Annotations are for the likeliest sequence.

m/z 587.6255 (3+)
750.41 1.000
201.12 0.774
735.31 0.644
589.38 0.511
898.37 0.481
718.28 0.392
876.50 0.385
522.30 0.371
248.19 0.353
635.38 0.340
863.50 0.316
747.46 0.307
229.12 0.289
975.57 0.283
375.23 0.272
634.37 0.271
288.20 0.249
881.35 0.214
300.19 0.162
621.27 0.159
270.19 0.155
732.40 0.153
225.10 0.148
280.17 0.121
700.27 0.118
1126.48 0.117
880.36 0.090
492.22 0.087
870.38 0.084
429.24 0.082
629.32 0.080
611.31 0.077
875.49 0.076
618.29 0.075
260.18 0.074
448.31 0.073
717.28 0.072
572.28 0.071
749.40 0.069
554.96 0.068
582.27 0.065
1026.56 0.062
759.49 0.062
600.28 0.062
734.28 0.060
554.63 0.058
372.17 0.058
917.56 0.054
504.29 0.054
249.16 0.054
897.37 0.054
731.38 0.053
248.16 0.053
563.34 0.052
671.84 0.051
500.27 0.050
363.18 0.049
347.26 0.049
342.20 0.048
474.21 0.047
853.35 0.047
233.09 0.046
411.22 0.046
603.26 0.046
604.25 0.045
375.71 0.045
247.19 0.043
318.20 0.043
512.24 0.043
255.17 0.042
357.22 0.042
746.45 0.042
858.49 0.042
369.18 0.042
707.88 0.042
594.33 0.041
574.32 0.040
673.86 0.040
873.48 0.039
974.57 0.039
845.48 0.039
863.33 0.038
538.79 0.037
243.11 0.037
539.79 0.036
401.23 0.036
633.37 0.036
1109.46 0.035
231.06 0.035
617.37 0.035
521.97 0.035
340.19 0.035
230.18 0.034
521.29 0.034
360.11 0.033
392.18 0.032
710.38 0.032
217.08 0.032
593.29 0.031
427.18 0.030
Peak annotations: y2 (288.20), y3 (375.23), y4 (522.30), y5 (635.38), y5 2+ (318.20), y6 (750.41), y6 2+ (375.71), y7 (863.50), y8 (1026.56), b2 (248.16), b3 (363.18), b4 (492.22), b5 (621.27), b6 (735.31), b7 (898.37), b9 (1126.48), y2-H2O (270.19), y3-H2O (357.22), y4-H2O (504.29), y5-H2O (617.37), y6-H2O (732.40), y7-H2O (845.48), b4-H2O (474.21), b5-H2O (603.26), b5-NH3 (604.25), b6-NH3 (718.28), b7-H2O (880.36), b7-NH3 (881.35), b9-NH3 (1109.46), a7 (870.38), internal-LD-CO (201.12), internal-SH (225.10), internal-LD (229.12), internal-DD (231.06), internal-LDL (342.20), internal-DDE (360.11), internal-FSH (372.17), internal-YLD (392.18)
Proposed peptides:
1. K[Label:2H(4)]DDEENYLDLFSHK[Label:2H(4)] | 0.99
Modified residues: a SILAC label on K1 and a SILAC label on K14 | Chemical formula: C77H105[2H]8N19O28 | Theoretical neutral mass: 1759.8505 Da | Precursor mass error: +2.4 ppm | Protein: KH domain-containing, RNA-binding, signal transduction-associated protein 1 (KHDRBS1, Q07666) | Organism: Homo sapiens | Order not shown by the fragments: K1-D2, H13-K14

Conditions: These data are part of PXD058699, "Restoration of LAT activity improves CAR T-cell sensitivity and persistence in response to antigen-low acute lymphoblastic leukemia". The sample material stems from Homo sapiens. Experimental condition: strain: Jurkat (CD22BBz CAR clone) co-incubated with NALM6; material: cells; time: 15 min co-incubation; extract: phosphopeptides (TiO2 and Fe-NTA enrichment); fraction: high pH fraction 6. Peptides were produced with trypsin as the protease. For these measurements the instrument was Q Exactive HF-X and fragmentation was done by HCD.